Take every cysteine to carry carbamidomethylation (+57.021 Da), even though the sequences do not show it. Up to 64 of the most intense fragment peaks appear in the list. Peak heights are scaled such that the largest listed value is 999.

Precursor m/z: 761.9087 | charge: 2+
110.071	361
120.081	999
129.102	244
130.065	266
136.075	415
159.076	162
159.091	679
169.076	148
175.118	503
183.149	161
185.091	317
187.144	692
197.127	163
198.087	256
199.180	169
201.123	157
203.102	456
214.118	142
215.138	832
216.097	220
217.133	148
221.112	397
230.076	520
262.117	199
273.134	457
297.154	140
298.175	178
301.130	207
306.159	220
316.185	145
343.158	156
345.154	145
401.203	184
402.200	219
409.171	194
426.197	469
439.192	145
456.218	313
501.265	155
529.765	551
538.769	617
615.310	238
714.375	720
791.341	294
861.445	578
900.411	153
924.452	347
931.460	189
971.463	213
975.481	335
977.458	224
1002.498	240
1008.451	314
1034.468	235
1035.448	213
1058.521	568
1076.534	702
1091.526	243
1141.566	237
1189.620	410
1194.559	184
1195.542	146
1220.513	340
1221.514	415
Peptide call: KGTDVNVFNTILTT (very high)
Elemental formula: C67H111N17O23
Monoisotopic mass: 1521.8039 Da
Backbone bonds with an ion: 9 of 13
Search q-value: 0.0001
Termini: one end was not made by the enzyme
Order taken from the database: K1-D4
Ions assigned: immonium F at 120.081, b7+ at 714.375, b10+ at 1076.534, b10++ at 538.769, b8+ at 861.445, b10-H2O+ at 1058.521, b10-H2O++ at 529.765, y2-H2O+ at 203.102, b11+ at 1189.620, y2+ at 221.112, b9+ at 975.481, b6+ at 615.310, b4+ at 402.200, b5+ at 501.265, y3-H2O+ at 316.185

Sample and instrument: The material is from Homo sapiens. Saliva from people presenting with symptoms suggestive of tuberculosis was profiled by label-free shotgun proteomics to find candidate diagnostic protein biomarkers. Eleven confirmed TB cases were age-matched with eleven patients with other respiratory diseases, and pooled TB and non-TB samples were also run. Sample details: material: saliva. The proteins had been digested by trypsin. Instrument used: Q Exactive. Fragmentation used: HCD.